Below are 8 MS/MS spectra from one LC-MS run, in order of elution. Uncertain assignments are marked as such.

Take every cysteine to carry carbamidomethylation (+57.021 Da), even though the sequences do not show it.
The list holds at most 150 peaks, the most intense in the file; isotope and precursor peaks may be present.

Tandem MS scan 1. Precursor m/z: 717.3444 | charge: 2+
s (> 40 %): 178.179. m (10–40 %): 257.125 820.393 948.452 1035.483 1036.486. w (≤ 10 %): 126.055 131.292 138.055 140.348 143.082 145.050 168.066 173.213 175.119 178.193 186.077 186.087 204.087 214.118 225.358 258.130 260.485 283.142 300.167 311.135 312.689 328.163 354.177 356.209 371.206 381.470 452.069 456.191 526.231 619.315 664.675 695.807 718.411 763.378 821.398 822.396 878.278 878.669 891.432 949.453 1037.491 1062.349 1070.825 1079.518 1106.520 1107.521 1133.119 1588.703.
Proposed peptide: AANAASGAGGSSAAAGSR, probability 99%
Matched intensity: 46%
Cleavages seen: 10 of 17
Source protein: Protein CDV3 (Cdv3, Q4VAA2)
Annotated peaks:
- 143.082: b2
- 175.119: y1
- 186.087: internal GAG
- 214.118: internal AAA
- 257.125: b3
- 258.130: b3 iso1
- 300.167: a4
- 311.135: b4-NH3
- 328.163: b4
- 526.231: b7-NH3
- 619.315: y7
- 763.378: y9
- 820.393: y10
- 821.398: y10 iso1
- 822.396: y10 iso2
- 891.432: y11
- 948.452: y12
- 949.453: y12 iso1
- 1035.483: y13
- 1036.486: y13 iso1
- 1037.491: y13 iso2
- 1106.520: y14
- 1107.521: y14 iso1

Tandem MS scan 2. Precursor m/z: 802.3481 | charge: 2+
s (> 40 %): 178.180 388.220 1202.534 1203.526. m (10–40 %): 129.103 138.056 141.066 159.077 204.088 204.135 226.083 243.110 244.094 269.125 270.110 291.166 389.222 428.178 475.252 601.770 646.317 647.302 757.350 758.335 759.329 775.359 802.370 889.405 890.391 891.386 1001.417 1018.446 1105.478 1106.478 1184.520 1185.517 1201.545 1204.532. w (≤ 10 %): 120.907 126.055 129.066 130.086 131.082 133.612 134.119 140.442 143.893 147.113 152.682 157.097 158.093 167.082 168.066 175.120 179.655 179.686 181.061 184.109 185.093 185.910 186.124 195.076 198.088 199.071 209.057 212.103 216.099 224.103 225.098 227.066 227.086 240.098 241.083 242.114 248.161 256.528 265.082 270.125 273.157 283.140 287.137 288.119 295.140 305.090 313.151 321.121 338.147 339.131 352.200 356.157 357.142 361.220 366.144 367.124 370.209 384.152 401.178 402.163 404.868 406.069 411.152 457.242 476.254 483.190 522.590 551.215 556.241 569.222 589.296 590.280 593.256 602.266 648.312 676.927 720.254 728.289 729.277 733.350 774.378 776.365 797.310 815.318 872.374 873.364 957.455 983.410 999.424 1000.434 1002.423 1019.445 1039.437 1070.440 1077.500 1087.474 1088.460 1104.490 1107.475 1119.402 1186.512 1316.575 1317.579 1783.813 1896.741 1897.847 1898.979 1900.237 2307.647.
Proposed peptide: GTQN[Deamidated]PSQDQGN[Deamidated]SPSGK, probability 70%; or GTQ[Deamidated]NPSQDQGN[Deamidated]SPSGK, probability 25%
The doubt is over which residue is modified.
Annotated peaks (best match):
- 129.103: y1-H2O
- 130.086: y1-NH3
- 131.082: a2
- 141.066: b2-H2O
- 147.113: y1
- 157.097: internal PS-CO
- 159.077: b2
- 167.082: internal PS-H2O
- 185.093: internal PS
- 186.124: y2-H2O
- 198.088: internal SQ-H2O
- 204.135: y2
- 216.099: internal SQ
- 224.103: internal PSG-H2O
- 242.114: internal PSG
- 244.094: internal QN[Deamidated]
- 269.125: b3-H2O
- 270.110: b3-NH3
- 270.125: b3-H2O iso1
- 273.157: y3-H2O
- 287.137: b3
- 291.166: y3
- 295.140: internal PSQ-H2O
- 313.151: internal PSQ
- 357.142: internal GN[Deamidated]SP
- 370.209: y4-H2O
- 384.152: b4-H2O
- 388.220: y4
- 389.222: y4 iso1
- 402.163: b4
- 428.178: internal QN[Deamidated]PS
- 457.242: y5-H2O
- 475.252: y5
- 476.254: y5 iso1
- 556.241: internal PSQDQ
- 569.222: b6-NH3
- 590.280: y6
- 593.256: y12-NH3++
- 601.770: y12++
- 647.302: y7
- 648.312: y7 iso1
- 757.350: y8-H2O
- 758.335: y8-NH3
- 775.359: y8
- 776.365: y8 iso1
- 872.374: y9-H2O
- 873.364: y9-NH3
- 890.391: y9
- 891.386: y9 iso1
- 1000.434: y10-H2O
- 1001.417: y10-NH3
- 1002.423: y10-NH3 iso1
- 1018.446: y10
- 1019.445: y10 iso1
- 1087.474: y11-H2O
- 1088.460: y11-NH3
- 1105.478: y11
- 1106.478: y11 iso1
- 1107.475: y11 iso2
- 1184.520: y12-H2O
- 1185.517: y12-H2O iso1
- 1186.512: y12-H2O iso2
- 1202.534: y12

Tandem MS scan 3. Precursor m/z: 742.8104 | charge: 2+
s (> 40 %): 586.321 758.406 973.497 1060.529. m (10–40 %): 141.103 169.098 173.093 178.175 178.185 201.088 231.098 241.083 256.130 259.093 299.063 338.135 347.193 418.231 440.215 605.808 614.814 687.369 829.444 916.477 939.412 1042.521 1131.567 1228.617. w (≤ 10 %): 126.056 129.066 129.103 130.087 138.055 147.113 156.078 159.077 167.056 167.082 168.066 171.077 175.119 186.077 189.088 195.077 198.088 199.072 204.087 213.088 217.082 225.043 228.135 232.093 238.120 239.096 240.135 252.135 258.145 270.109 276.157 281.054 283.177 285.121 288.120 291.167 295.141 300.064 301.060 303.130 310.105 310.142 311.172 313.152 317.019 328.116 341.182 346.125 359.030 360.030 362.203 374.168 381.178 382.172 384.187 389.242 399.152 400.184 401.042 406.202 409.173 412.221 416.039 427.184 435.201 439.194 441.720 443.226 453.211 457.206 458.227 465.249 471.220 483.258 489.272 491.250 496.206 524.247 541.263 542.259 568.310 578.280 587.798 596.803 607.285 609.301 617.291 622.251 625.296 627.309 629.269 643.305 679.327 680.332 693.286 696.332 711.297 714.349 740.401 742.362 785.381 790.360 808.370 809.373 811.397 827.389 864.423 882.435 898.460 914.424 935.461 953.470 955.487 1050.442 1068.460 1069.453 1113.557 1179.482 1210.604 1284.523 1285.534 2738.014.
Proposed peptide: AESEEMETSQ[Deamidated]AGSK, probability 90%
Matched intensity: 11%
Cleavages seen: 11 of 13
Annotated peaks:
- 129.103: y1-H2O
- 130.087: y1-NH3
- 147.113: y1
- 173.093: a2
- 201.088: b2
- 270.109: b3-H2O
- 288.120: b3
- 291.167: y3
- 362.203: y4
- 399.152: b4-H2O
- 491.250: y5
- 578.280: y6
- 679.327: y7
- 680.332: y7 iso1
- 790.360: y8-H2O
- 808.370: y8
- 809.373: y8 iso1
- 939.412: y9
- 1050.442: y10-H2O
- 1068.460: y10
- 1179.482: y11-H2O
- 1284.523: y12
- 1285.534: y12 iso1

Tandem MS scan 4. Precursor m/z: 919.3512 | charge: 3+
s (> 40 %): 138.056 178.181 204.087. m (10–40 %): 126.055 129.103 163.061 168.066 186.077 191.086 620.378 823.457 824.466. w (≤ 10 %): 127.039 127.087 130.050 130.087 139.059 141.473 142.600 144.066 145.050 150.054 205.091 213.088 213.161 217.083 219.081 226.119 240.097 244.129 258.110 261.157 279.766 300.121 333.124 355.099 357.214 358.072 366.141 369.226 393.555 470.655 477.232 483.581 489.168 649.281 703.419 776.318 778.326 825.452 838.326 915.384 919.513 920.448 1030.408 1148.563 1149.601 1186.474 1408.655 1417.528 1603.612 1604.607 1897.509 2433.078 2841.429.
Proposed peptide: M[Oxidation]ANDSTETSEAGEEEEDHEGDSENK, probability 90%
Matched intensity: 15%
Cleavages seen: 10 of 24
Annotated peaks:
- 129.103: y1-H2O
- 130.087: y1-NH3
- 191.086: a2
- 219.081: b2
- 244.129: y2-NH3
- 261.157: y2
- 333.124: b3
- 477.232: y4
- 649.281: y6
- 778.326: y7
- 915.384: y8
- 1030.408: y9
- 1417.528: y12
- 1603.612: y14
- 1604.607: y14 iso1

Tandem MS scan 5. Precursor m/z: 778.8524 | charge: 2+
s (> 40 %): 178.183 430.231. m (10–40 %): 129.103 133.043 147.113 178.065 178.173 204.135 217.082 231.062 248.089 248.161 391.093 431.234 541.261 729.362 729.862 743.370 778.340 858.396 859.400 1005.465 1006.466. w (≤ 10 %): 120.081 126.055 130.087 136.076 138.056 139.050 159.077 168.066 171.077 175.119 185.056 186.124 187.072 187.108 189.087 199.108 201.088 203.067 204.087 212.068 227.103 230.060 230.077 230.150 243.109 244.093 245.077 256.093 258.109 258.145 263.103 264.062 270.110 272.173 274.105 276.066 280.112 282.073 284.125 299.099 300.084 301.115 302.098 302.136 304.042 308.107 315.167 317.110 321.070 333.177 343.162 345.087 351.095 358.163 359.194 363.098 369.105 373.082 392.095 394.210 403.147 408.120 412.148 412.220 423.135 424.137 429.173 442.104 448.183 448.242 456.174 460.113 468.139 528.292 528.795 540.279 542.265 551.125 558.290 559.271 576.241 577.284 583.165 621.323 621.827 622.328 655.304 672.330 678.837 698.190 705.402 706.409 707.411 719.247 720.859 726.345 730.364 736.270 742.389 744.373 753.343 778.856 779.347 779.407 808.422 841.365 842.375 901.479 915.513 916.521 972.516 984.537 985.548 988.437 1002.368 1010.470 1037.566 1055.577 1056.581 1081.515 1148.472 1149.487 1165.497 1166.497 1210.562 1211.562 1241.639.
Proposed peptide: TDGEAS[Phospho]PLKEAETK isolated at M+1, probability 99%
Matched intensity: 34%
Cleavages seen: 8 of 13
Source protein: Voltage-dependent R-type calcium channel subunit alpha-1E (Cacna1e, Q61290)
Annotated peaks:
- 129.103: y1-H2O
- 130.087: y1-NH3
- 147.113: y1
- 189.087: a2
- 217.082: b2
- 230.150: y2-H2O
- 248.161: y2
- 256.093: b3-H2O
- 258.109: internal GEA
- 274.105: b3
- 284.125: internal AET-H2O
- 302.098: internal DGE
- 302.136: internal AET
- 359.194: y3-H2O
- 403.147: b4
- 430.231: y4-H2O
- 431.234: y4-H2O iso1
- 448.242: y4
- 456.174: b5-H2O
- 528.292: y10-H3PO4++
- 528.795: y10-H3PO4++ iso1
- 541.261: b11-H3PO4++
- 559.271: y5-H2O
- 577.284: y5
- 621.323: y12-H3PO4++
- 621.827: y12-H3PO4++ iso1
- 622.328: y12-H3PO4++ iso2
- 678.837: y13-H3PO4++
- 729.362: p-H3PO4++
- 729.862: p-H3PO4++ iso1
- 730.364: p-H3PO4++ iso2
- 753.343: b8-H3PO4
- 915.513: y8
- 916.521: y8 iso1
- 984.537: y9-H3PO4
- 985.548: y9-H3PO4 iso1
- 1055.577: y10-H3PO4
- 1056.581: y10-H3PO4 iso1
- 1081.515: b11-H3PO4
- 1210.562: b12-H3PO4
- 1211.562: b12-H3PO4 iso1
- 1241.639: y12-H3PO4

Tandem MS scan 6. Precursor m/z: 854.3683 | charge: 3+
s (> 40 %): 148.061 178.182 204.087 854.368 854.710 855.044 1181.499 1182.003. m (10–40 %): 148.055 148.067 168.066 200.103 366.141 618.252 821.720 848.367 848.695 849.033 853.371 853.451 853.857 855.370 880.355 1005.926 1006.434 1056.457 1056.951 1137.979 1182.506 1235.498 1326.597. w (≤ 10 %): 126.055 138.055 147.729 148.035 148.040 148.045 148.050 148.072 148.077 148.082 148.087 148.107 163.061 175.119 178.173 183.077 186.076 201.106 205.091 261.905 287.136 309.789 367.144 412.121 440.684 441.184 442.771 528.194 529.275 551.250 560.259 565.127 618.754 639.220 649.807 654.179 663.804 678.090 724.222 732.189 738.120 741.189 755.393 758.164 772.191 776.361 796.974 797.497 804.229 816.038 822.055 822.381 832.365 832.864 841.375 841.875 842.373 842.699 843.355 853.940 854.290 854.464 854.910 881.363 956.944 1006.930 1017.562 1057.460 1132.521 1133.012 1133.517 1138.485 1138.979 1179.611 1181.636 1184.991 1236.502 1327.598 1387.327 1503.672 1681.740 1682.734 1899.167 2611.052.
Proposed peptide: AQSYTPDHPSELPEEPSS[Phospho]PQER, probability 80%; or AQSYTPDHPSELPEEPS[Phospho]SPQER, probability 10%
The doubt is over which residue is modified.
Source protein: Microtubule-associated protein 2 (Map2, P20357)
Annotated peaks (best match):
- 175.119: y1
- 183.077: b2-NH3
- 200.103: b2
- 201.106: b2 iso1
- 287.136: b3
- 440.684: y7++
- 441.184: y7++ iso1
- 529.275: y4
- 551.250: b5
- 618.252: y10++
- 618.754: y10++ iso1
- 663.804: b12++
- 832.365: b15-H2O++
- 832.864: b15-H2O++ iso1
- 841.375: b15++
- 841.875: b15++ iso1
- 842.373: b15++ iso2
- 848.367: p-H2O+++
- 848.695: p-H2O+++ iso1
- 849.033: p-H2O+++ iso2
- 854.368: p+++
- 854.710: p+++ iso1
- 855.044: p+++ iso2
- 880.355: y7
- 881.363: y7 iso1
- 956.944: y17-H3PO4++
- 1005.926: y17++
- 1006.434: y17++ iso1
- 1006.930: y17++ iso2
- 1056.457: y18++
- 1056.951: y18++ iso1
- 1057.460: y18++ iso2
- 1132.521: y20-H3PO4++
- 1137.979: y19++
- 1138.485: y19++ iso1
- 1138.979: y19++ iso2
- 1181.499: y20++
- 1182.003: y20++ iso1
- 1182.506: y20++ iso2
- 1184.991: b21-H2O++
- 1235.498: y10
- 1236.502: y10 iso1
- 1326.597: b12
- 1327.598: b12 iso1
- 1681.740: b15
- 1682.734: b15 iso1

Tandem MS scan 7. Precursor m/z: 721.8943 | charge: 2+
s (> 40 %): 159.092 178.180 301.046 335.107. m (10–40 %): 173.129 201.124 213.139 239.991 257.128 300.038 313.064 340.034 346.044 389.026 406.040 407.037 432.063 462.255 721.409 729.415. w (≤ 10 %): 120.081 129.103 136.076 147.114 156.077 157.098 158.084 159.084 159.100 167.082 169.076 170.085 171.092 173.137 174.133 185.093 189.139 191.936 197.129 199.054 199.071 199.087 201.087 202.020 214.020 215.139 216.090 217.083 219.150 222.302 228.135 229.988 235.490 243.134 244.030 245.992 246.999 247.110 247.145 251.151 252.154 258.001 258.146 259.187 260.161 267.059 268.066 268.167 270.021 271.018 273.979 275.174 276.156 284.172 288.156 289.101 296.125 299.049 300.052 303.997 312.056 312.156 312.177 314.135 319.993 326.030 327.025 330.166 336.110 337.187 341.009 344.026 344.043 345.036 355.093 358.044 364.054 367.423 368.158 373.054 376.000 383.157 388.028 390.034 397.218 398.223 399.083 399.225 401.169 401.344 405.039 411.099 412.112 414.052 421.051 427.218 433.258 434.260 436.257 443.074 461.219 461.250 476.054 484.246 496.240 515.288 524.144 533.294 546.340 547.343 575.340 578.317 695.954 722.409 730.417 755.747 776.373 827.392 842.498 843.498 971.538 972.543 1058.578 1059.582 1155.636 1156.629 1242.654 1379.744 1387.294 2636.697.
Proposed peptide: SLSPSELPVASVEK, probability 90%
Matched intensity: 14%
Cleavages seen: 10 of 13
Source protein: Reticulon-3 (Rtn3, Q9ES97)
Annotated peaks:
- 129.103: y1-H2O
- 147.114: y1
- 173.129: a2
- 174.133: a2 iso1
- 201.124: b2
- 258.146: y2-H2O
- 260.161: a3
- 276.156: y2
- 288.156: b3
- 462.255: y4
- 515.288: y5-H2O
- 533.294: y5
- 578.317: y11++
- 729.415: y7
- 730.417: y7 iso1
- 842.498: y8
- 843.498: y8 iso1
- 971.538: y9
- 972.543: y9 iso1
- 1058.578: y10
- 1059.582: y10 iso1
- 1155.636: y11
- 1242.654: y12

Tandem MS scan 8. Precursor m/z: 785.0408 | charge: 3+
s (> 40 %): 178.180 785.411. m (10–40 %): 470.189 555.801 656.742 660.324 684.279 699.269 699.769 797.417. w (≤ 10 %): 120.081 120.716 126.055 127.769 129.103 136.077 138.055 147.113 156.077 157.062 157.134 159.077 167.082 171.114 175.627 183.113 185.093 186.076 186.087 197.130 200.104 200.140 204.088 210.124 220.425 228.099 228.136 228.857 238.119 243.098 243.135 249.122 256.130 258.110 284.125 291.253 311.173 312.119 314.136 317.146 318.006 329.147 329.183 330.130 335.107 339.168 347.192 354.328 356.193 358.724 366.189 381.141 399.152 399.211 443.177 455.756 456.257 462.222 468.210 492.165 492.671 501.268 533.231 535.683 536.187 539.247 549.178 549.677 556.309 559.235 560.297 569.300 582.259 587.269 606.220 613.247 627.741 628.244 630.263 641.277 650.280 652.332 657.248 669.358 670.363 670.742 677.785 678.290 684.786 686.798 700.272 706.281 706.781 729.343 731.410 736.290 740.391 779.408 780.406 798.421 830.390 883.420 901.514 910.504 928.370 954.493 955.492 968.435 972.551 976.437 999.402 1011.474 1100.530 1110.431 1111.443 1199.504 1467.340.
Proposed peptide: QVQEAIAGISSAAQATS[Phospho]PTDEAK, probability 95%
Matched intensity: 24%
Cleavages seen: 12 of 22
Source protein: Catenin alpha-2 (Ctnna2, Q61301)
Annotated peaks:
- 129.103: y1-H2O
- 147.113: y1
- 200.140: a2
- 210.124: b2-H2O
- 228.136: b2
- 314.136: internal PTD
- 317.146: internal SSAA
- 329.147: internal QEA
- 329.183: y3-H2O
- 339.168: b3-NH3
- 347.192: y3
- 356.193: b3
- 443.177: internal PTDE
- 462.222: y4
- 468.210: b4-NH3
- 539.247: b5-NH3
- 652.332: b6-NH3
- 660.324: y6
- 669.358: b6
- 670.363: b6 iso1
- 729.343: y7-H3PO4
- 740.391: b7
- 779.408: b8-H2O
- 797.417: b8
- 798.421: b8 iso1
- 830.390: y8-H3PO4
- 910.504: b9
- 928.370: y8
- 999.402: y9
- 1100.530: y11-H3PO4
- 1110.431: y10-NH3
- 1111.443: y10-NH3 iso1

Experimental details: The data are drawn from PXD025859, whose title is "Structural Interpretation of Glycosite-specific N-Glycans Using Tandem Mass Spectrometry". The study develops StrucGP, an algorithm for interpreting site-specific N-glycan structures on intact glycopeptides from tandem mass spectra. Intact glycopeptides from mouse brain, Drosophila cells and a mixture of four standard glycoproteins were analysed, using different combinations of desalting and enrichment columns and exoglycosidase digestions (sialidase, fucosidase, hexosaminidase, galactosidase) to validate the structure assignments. Recorded for this sample: organism: Mus musculus; material: brain; treatment: fucosidase. The proteins had been digested by trypsin. Which instrument and fragmentation? Orbitrap Fusion Lumos and HCD.